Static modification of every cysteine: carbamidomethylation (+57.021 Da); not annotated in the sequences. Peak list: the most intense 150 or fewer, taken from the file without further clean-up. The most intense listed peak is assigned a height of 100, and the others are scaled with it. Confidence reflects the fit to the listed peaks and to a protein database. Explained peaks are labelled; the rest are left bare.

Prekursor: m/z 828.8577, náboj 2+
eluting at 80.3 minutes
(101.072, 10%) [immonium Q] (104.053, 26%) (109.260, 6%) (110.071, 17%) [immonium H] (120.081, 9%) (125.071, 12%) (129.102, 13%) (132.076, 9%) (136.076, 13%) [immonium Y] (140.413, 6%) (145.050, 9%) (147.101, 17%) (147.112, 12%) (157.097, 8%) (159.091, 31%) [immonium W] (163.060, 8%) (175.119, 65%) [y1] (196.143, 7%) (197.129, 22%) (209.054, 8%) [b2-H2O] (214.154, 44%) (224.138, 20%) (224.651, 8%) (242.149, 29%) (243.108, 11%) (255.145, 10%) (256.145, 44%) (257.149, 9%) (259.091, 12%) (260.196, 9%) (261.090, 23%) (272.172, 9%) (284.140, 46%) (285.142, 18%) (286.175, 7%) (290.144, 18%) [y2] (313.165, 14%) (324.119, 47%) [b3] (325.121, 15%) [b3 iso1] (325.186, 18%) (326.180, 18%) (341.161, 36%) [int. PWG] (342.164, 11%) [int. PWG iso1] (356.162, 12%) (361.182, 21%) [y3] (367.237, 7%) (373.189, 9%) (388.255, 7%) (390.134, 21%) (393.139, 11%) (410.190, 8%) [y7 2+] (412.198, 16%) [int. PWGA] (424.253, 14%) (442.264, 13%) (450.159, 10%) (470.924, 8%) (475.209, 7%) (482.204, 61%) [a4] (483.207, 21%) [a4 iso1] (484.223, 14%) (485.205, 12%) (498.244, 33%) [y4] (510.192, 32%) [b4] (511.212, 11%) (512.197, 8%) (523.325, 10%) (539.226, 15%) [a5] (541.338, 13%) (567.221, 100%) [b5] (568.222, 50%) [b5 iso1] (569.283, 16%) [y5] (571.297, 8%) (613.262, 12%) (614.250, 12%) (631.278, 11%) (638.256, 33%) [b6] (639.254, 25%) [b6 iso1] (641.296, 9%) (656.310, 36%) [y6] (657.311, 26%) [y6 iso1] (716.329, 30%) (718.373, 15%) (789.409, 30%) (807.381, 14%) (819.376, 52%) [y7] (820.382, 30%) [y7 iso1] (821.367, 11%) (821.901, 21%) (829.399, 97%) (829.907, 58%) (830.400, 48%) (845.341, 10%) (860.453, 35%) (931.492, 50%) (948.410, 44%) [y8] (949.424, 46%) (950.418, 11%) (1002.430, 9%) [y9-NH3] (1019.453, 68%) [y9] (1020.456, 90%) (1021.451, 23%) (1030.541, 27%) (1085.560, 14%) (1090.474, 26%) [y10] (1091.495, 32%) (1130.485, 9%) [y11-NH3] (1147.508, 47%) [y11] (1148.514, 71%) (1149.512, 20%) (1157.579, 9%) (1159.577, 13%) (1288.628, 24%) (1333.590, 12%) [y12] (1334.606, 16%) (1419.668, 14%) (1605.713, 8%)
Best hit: (-17.03)-QDPWGAAEYSAHADR
P(correct): 99%
Molecular formula: C72H97N21O25
Monoisotopic mass: 1655.6964 Da
Mass error: +2.7 ppm
Bond coverage: 12 of 14
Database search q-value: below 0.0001
Observed mass: 1655.701 Da
Order not shown by the fragments: Q1-P3

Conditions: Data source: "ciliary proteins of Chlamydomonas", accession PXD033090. In terms of species, the sample is from Chlamydomonas reinhardtii. Sample conditions: strain: 21gr (CC-1690, mt+); genotype: wild type; material: cilia. Peptides were generated by digestion with trypsin. MS instrument: Q Exactive HF | fragmentation: HCD.